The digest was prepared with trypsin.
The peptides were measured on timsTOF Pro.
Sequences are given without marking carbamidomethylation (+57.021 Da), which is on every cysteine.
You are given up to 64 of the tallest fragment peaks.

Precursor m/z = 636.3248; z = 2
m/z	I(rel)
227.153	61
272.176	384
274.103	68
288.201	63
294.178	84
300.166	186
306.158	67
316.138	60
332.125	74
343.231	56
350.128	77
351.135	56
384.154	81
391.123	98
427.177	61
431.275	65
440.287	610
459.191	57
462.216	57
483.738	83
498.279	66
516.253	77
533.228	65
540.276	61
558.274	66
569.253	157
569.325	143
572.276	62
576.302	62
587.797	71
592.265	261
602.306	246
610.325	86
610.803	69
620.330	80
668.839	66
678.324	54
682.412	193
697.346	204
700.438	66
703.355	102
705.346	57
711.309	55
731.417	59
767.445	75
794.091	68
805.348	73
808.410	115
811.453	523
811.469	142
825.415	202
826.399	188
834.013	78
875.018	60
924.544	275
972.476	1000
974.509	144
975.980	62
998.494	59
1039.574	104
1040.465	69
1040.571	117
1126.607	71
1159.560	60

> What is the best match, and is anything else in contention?
IWFQSNTTFK [99%]

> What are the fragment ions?
* 272.18 = a2
* 294.18 = y2
* 300.17 = b2
* 558.27 = b4-NH3
* 610.33 = y5
* 697.35 = y6
* 825.42 = y7
* 972.48 = y8